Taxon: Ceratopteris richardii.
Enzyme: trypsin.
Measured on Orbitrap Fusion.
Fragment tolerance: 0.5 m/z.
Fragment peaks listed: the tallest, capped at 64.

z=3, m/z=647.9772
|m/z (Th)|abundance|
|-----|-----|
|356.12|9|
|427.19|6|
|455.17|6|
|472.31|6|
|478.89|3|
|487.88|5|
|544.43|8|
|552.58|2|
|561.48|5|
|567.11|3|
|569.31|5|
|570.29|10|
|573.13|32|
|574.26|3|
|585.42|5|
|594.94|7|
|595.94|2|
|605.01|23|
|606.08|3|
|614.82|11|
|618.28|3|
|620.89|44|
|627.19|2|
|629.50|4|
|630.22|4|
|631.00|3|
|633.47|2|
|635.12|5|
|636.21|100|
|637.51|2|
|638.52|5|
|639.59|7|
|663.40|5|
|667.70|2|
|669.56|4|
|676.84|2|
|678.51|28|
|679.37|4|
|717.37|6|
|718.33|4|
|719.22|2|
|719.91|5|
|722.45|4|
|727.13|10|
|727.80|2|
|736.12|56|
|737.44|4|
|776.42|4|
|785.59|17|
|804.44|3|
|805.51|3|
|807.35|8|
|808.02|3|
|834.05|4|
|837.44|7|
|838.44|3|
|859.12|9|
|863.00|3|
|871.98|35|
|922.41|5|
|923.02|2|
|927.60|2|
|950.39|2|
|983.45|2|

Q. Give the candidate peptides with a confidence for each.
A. QPM[Oxidation]VDFSFHTYTPTVR
Posterior probability: 0.99

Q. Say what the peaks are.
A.
837.44  y7
605.01  y10 2+
678.51  y11 2+
785.59  y13 2+
859.12  y14 2+
356.12  b3-NH3
570.29  b5-NH3
573.13  y5 or y14 3+
736.12  y12 2+ or b12 2+
838.44  y7 isotope